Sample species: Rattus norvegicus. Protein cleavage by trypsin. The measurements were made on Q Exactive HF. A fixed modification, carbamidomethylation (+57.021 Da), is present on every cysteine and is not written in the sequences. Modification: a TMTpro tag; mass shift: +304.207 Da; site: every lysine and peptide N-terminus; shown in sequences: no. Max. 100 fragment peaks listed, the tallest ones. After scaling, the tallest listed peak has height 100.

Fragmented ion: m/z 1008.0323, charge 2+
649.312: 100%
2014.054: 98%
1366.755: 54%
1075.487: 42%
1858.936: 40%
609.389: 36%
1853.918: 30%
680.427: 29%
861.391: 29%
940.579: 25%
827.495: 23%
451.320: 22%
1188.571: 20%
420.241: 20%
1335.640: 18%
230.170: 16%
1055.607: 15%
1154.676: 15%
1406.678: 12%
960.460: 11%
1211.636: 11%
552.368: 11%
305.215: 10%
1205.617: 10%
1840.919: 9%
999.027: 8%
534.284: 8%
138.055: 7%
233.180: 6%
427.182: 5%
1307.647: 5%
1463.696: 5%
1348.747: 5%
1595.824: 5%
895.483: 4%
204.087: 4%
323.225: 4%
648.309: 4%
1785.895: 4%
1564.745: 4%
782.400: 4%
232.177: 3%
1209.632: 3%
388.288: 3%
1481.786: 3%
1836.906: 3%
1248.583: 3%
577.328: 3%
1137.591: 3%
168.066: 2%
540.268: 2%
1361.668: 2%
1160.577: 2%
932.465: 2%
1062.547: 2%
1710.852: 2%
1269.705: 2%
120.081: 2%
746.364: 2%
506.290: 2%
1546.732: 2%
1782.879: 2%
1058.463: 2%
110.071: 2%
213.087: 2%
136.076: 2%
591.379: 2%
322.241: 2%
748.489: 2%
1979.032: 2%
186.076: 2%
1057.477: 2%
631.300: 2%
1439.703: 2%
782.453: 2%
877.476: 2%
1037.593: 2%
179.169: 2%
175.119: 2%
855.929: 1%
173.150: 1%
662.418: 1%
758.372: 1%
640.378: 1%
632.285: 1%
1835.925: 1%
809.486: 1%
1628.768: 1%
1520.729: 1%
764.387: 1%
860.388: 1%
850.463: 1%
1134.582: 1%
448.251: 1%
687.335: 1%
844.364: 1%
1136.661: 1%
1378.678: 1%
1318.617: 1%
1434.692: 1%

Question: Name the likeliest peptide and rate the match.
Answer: DNDPDVDLFAGTK
Chance of being right: 99%

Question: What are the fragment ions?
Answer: 120.081 = immonium F; 213.087 = int. DP; 305.215 = tag ion; 420.241 = b1; 427.182 = int. DPDV; 451.320 = y1; 506.290 = a2; 534.284 = b2; 540.268 = int. PDVDL; 552.368 = y2; 591.379 = y3-H2O; 609.389 = y3; 631.300 = b3-H2O; 632.285 = b3-NH3; 649.312 = b3; 662.418 = y4-H2O; 680.427 = y4; 687.335 = int. PDVDLF; 746.364 = b4; 809.486 = y5-H2O; 827.495 = y5; 844.364 = b5-NH3; 861.391 = b5; 932.465 = a6; 940.579 = y6; 960.460 = b6; 999.027 = precursor-H2O 2+; 1037.593 = y7-H2O; 1055.607 = y7; 1057.477 = b7-H2O; 1058.463 = b7-NH3; 1075.487 = b7; 1136.661 = y8-H2O; 1154.676 = y8; 1160.577 = a8; 1188.571 = b8; 1269.705 = y9; 1307.647 = a9; 1318.617 = b9-NH3; 1335.640 = b9; 1348.747 = y10-H2O; 1366.755 = y10; 1378.678 = a10; 1406.678 = b10; 1463.696 = b11; 1481.786 = y11; 1546.732 = b12-H2O; 1564.745 = b12; 1595.824 = y12

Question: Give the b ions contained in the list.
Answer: b1, b2, b3, b4, b5, b6, b7, b8, b9, b10, b11 and b12.